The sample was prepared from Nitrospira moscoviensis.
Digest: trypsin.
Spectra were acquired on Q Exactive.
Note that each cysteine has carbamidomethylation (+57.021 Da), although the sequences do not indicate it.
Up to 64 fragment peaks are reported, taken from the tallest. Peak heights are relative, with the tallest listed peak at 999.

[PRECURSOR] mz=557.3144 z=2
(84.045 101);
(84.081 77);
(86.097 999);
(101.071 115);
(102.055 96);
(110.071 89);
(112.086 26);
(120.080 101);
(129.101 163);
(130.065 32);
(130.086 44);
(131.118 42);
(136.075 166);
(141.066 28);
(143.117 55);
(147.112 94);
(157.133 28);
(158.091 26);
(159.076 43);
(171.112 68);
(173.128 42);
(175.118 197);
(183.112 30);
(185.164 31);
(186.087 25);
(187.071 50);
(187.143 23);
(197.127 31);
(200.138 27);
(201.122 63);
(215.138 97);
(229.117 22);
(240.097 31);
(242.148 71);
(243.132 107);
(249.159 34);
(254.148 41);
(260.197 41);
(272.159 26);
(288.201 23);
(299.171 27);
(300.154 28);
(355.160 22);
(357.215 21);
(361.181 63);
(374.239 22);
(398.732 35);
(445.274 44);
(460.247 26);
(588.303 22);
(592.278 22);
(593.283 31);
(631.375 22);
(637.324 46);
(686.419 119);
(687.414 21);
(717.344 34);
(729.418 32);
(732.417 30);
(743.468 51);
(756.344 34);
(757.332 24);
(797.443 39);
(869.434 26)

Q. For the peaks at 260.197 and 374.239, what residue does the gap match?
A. That is a gap of 114.042, so it matches asparagine (N) (residue mass 114.043).

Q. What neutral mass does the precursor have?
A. 1112.614 Da, obtained as 2 × (m/z − 1.00728).

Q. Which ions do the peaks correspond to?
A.
84.045: imm. Q-NH3
84.081: imm. K-NH3
86.097: imm. L/I
101.071: imm. Q
129.101: y1-H2O
130.086: y1-NH3
147.112: y1
159.076: a2
187.071: b2
242.148: GAL internal
260.197: y2
272.159: a3
299.171: LQG internal
300.154: b3
357.215: y3-NH3
374.239: y3
445.274: y4
686.419: y7
797.443: y8-NH3

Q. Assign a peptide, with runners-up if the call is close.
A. ADLQGALANLK
ID confidence: 0.99

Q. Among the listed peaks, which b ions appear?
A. b2 and b3.

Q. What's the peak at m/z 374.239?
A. Assignment for m/z 374.239: y3, i.e. the last 3 residues (NLK), charge 1+.